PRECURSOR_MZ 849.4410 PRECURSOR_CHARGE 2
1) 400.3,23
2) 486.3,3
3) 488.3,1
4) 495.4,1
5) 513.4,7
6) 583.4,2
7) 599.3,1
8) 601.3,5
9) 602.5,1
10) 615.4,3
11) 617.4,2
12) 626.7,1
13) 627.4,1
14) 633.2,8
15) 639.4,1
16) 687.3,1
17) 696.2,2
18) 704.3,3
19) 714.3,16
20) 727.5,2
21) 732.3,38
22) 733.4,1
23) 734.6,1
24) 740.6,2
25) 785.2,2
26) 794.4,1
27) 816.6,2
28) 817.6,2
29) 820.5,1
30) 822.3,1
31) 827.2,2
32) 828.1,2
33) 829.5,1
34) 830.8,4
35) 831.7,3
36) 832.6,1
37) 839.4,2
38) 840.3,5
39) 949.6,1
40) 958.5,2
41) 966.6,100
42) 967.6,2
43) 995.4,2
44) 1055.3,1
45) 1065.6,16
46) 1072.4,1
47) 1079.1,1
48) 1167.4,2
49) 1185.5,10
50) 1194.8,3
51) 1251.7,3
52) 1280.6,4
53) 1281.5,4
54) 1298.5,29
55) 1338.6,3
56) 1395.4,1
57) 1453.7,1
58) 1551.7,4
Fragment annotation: y4+ at 400.3, y5+ +L at 513.4, y9+ at 966.6, y10+ +V at 1065.6, y11+ +E at 1194.8, y12+ +G at 1251.7, y13+ +S at 1338.6, b6+ at 633.2, b7+ +V at 732.3, b11+ at 1185.5, b12+ +L at 1298.5, b15+ +PGV at 1551.7, b5-H2O+ at 486.3, b6-H2O+ at 615.4, b7-H2O+ at 714.3, b12-H2O+ at 1280.6, a7+ at 704.3, prec-H2O++ at 840.3, b7+ M+1 at 733.4, y9+ M+1 at 967.6
Putative peptide: LMDSGEVPENILPGVK
How sure: high, 99%
Lower-ranked matches: none
PTMs: none
Share of listed intensity explained: 81%
Backbone bonds with an ion: 8 of 15
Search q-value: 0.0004
Order taken from the database: L1-D3, P8-I11, P13-V15

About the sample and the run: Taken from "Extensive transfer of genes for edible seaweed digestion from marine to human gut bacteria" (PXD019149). Derived from Bacteroides thetaiotaomicron. Sample details: strain: 3731. Digestion: trypsin. Acquired on LTQ Orbitrap Classic with CID. Fragment tolerance: 0.5 m/z.